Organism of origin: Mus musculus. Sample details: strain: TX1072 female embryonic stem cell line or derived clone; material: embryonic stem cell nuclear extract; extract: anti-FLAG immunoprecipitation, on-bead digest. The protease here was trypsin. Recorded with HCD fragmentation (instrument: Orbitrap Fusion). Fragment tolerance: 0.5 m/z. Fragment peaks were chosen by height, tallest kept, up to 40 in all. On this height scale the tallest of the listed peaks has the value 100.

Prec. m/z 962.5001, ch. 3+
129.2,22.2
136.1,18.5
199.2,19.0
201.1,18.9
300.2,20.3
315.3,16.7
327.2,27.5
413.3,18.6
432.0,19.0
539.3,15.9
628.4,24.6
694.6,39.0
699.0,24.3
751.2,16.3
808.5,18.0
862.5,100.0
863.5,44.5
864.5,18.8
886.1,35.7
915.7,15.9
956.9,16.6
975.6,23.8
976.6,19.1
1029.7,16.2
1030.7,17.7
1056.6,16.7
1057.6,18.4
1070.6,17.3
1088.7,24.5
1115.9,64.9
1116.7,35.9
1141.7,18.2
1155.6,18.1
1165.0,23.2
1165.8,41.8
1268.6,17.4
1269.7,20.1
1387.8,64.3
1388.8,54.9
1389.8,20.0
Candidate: ETPTQVGNGGDTEVLPCVLLPLADKYR
Reliability: very likely
Backbone bonds with an ion: 9 of 26
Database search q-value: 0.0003
Species: Mus musculus
Order not shown by the fragments: E1-T2, P3-Q5, G7-D11, T12-V14, P16-V18, P21-R27
Ion assignments:
- 862.5: y7
- 432.0: y7++
- 975.6: y8
- 1088.7: y9
- 1387.8: y12
- 694.6: y12++
- 751.2: y13++
- 915.7: y16++
- 1115.9: y21++
- 1165.0: y22++
- 886.1: y25+++
- 1056.6: b11
- 1070.6: y9-H2O
- 539.3: b5-H2O
- 1268.6: b13-H2O
- 300.2: a3
- 628.4: a6
- 956.9: p-H2O+++
- 136.1: imm Y
- 863.5: y7 isotope
- 1388.8: y12 isotope